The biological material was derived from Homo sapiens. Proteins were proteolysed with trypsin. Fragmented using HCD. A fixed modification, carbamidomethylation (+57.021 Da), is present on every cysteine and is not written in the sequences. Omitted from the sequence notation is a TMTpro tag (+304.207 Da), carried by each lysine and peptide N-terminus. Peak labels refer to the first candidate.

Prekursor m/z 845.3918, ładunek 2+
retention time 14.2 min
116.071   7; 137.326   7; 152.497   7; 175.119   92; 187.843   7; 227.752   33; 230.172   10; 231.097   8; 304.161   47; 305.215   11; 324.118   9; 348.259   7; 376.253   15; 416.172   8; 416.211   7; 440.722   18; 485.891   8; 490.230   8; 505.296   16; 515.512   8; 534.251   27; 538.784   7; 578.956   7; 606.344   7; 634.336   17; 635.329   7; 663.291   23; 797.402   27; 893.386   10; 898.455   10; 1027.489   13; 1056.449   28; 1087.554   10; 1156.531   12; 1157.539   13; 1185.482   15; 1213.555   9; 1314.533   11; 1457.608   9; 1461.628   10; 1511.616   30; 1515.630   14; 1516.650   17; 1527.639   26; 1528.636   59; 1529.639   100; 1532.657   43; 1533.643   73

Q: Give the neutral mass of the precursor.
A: Subtract 1.00728 from the m/z and multiply the result by 2: 1688.769 Da.

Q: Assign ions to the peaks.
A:
ion	m/z
y(1) +R	175.119
y(2) +E	304.161
y(4) +TE	534.251
y(5) +E	663.291
y(7) +TE	893.386
y(8) +Y	1056.449
y(9) +E	1185.482
y(10) +E	1314.533
b(1) +A	376.253
b(2) +E	505.296
b(3) +E	634.336
b(4) +Y	797.402
b(5) +T	898.455
b(6) +E	1027.489
b(7) +E	1156.531
y(3)-NH3	416.172
a(1)	348.259
a(3)	606.344
intact tag	305.215
b(7) iso1	1157.539

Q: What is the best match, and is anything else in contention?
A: AEEYTEETEER
Estimated probability: 99%

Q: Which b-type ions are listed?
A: b1, b2, b3, b4, b5, b6 and b7.

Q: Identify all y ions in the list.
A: y1, y2, y4, y5, y7, y8, y9 and y10.

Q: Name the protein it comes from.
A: Thyroid hormone receptor-associated protein 3 (THRAP3, Q9Y2W1), residues 792 to 802.